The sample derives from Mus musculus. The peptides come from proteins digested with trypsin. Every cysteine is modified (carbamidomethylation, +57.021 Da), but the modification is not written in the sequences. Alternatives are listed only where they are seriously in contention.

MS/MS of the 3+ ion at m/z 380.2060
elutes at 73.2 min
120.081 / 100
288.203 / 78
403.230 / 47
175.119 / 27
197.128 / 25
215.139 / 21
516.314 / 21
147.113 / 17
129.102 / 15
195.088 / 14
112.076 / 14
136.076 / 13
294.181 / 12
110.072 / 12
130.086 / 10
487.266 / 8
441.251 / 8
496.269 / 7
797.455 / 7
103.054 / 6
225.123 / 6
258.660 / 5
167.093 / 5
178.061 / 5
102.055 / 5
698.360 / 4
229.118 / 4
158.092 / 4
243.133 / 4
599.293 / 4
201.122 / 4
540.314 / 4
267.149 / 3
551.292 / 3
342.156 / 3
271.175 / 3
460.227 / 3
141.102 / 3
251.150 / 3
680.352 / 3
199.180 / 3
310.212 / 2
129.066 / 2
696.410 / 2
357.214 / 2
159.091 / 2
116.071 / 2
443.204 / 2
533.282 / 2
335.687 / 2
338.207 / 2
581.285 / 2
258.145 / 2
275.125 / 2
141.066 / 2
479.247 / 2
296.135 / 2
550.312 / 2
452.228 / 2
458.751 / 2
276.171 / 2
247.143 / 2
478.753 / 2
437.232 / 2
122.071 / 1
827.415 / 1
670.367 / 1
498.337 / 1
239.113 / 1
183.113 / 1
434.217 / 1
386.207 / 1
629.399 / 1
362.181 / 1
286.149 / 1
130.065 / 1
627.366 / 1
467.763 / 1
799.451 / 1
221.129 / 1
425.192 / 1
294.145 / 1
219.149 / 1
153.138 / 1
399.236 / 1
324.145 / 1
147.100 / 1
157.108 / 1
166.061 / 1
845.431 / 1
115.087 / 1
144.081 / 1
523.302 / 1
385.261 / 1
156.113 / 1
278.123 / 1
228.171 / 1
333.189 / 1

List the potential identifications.
- FGHTK(fo)VFFK 85%
- anything else 15%

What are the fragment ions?
| m/z | ion |
|---|---|
| 110.072 | imm(H) |
| 120.081 | imm(F) |
| 129.102 | y1-H2O+ |
| 130.086 | y1-NH3+ |
| 147.113 | y1+ |
| 221.129 | y3++ |
| 276.171 | y2-H2O+ |
| 278.123 | internal GHT-H2O |
| 294.181 | y2+ |
| 296.135 | internal GHT |
| 324.145 | b3-H2O+ |
| 342.156 | b3+ |
| 357.214 | internal TK(fo)V |
| 399.236 | y6++ |
| 425.192 | b4-H2O+ |
| 441.251 | y3+ |
| 443.204 | b4+ |
| 452.228 | internal GHTK(fo) |
| 458.751 | y7-H2O++ |
| 467.763 | y7++ |
| 487.266 | y8-H2O++ |
| 496.269 | y8++ |
| 540.314 | y4+ |
| 581.285 | b5-H2O+ |
| 599.293 | b5+ |
| 670.367 | a6+ |
| 680.352 | b6-H2O+ |
| 696.410 | y5+ |
| 698.360 | b6+ |
| 797.455 | y6+ |
| 827.415 | b7-H2O+ |
| 845.431 | b7+ |

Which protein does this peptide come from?
Myosin-2 (Myh2, G3UW82), residues 765 to 773 (other genes whose proteins hold it: 8).

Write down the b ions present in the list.
b3, b4, b5, b6 and b7.

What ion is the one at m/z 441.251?
At m/z 441.251: y3+, corresponding to the last 3 residues (FFK), charge 1+.